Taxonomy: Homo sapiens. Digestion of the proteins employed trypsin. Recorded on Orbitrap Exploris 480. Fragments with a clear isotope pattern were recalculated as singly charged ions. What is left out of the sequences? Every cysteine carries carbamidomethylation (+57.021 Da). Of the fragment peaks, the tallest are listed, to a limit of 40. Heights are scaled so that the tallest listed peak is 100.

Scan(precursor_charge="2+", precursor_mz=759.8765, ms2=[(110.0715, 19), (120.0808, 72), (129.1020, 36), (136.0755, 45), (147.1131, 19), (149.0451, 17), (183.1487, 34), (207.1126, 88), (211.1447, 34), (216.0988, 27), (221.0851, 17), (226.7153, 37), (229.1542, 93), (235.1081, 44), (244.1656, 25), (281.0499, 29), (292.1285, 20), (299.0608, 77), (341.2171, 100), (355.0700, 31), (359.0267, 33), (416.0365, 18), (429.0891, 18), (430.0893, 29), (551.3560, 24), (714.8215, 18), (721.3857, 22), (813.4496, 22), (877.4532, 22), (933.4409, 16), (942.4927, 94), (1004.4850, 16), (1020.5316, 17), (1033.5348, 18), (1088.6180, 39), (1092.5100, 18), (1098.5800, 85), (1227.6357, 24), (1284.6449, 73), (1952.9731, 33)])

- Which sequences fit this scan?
  SFGEGVEFDPLPPK (confident, 99%)

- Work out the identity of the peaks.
  y_3 = 341.22 | y_8 = 942.49 | a_2 = 207.11 | y_10 = 1098.58 | y_12 = 1284.64 | immonium F = 120.08 | b_2 = 235.11 | y_1-H2O = 129.10 | int PL-CO = 183.15 | int PL = 211.14 | y_2 = 244.17 | y_5 = 551.36 | y_11 = 1227.64 | y_7 = 813.45 | b_3 = 292.13 | y_1 = 147.11

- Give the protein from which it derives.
  Refilin-B (RFLNB, Q8N5W9), residues 89 to 102.

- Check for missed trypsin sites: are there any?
  It has none.

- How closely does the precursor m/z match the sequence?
  By calculation the m/z is 759.8774, which means an error of -1.2 ppm.

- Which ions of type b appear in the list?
  b2 and b3.